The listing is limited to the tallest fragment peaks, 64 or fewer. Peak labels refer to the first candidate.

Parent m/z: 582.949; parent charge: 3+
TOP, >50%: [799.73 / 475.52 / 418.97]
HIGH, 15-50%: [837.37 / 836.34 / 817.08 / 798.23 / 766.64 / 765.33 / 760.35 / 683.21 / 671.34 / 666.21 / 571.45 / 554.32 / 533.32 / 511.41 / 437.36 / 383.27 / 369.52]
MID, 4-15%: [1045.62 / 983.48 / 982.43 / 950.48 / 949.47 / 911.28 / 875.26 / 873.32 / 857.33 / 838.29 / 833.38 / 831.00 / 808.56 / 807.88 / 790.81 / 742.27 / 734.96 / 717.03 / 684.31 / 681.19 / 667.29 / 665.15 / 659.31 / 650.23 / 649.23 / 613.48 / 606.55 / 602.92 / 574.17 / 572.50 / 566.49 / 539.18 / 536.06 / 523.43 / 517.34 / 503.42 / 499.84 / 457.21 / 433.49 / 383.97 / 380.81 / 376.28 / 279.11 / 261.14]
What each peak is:
- 279.11: y2
- 536.06: y4
- 683.21: y5
- 798.23: y6
- 911.28: y7
- 982.43: y8
- 765.33: b4
- 383.27: b4^2
- 836.34: b5
- 949.47: b6
- 475.52: b6^2
- 606.55: b8^2
- 671.34: b9^2
- 734.96: b10^2
- 799.73: b11^2
- 665.15: y5-H2O
- 666.21: b3 or y5-NH3
- 837.37: b5 iso1
- 950.48: b6 iso1
- 983.48: y8 iso1
Candidate sequences:
#1 [+229.1629]-LC[+57.0215]YVALDFEQEM (confidence 99%)
Elemental formula: C75[13C]4H120N15[15N]O24S2
Monoisotopic mass: 1745.8207 Da
Matched intensity: 45%
Bonds covered: 8 of 11
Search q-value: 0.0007
Measured neutral mass: 1745.825 Da
Specificity: one end was not made by the enzyme
Order not shown by the fragments: L1-V4

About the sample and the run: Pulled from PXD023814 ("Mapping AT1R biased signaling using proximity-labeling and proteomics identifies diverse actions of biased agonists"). Species sampled: Homo sapiens. Proteolysis was carried out with trypsin. Ion dissociation was performed by CID. Fragment m/z values are accurate only to about 0.5.